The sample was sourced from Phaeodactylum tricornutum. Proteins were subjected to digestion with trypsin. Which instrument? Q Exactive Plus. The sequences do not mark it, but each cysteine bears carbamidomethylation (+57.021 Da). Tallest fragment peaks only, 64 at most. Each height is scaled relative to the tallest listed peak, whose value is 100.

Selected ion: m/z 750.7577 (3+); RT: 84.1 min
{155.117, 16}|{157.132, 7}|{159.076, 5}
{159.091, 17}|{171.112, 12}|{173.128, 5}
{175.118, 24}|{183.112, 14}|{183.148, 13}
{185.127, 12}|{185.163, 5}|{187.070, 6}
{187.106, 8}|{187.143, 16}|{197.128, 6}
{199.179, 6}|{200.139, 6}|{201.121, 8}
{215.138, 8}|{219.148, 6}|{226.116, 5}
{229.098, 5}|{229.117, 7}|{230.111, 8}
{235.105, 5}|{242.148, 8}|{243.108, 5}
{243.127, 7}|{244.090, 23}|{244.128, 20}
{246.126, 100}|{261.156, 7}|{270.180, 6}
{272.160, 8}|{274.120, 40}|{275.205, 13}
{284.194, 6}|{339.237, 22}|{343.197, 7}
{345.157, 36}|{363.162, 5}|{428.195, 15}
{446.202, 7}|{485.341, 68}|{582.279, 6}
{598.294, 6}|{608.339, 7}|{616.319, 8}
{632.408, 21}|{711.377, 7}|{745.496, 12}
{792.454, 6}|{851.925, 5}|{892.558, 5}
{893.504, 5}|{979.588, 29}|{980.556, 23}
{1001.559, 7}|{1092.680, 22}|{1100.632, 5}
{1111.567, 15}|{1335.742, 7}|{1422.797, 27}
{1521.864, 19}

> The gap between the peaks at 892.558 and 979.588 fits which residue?
gap=87.030; residue=serine (S); residue mass=87.032

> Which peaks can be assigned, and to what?
275.21 y2 +KK; 485.34 y4 +PL; 632.41 y5 +F; 745.50 y6 +L; 892.56 y7 +F; 979.59 y8 +S; 1092.68 y9 +L; 1335.74 y11 +NE; 1422.80 y12 +S; 1521.86 y13 +V; 274.12 b2 +CL; 345.16 b3 +A; 446.20 b4 +T; 616.32 b6 +IG; 980.56 y18-NH3 2+; 428.20 b4-H2O; 598.29 b6-H2O; 711.38 b7-H2O; 246.13 a2; 157.13 LA-CO internal; 171.11 IG internal; 173.13 LS-CO internal; 183.11 LS-H2O internal; 185.13 LA internal; 187.11 VS internal; 187.14 TI-CO internal; 197.13 TI-H2O internal; 201.12 LS internal; 215.14 TI internal; 235.11 SF internal; 244.09 NE internal; 261.16 FL internal; 270.18 GIV internal; 272.16 TIG internal; 284.19 IGI internal; 339.24 PLK internal; 343.20 ATIG internal

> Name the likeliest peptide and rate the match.
CLATIGIVSNELSFLFPLKK, 99%

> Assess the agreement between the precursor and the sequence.
With a calculated m/z of 750.7571, the error comes to +0.8 ppm.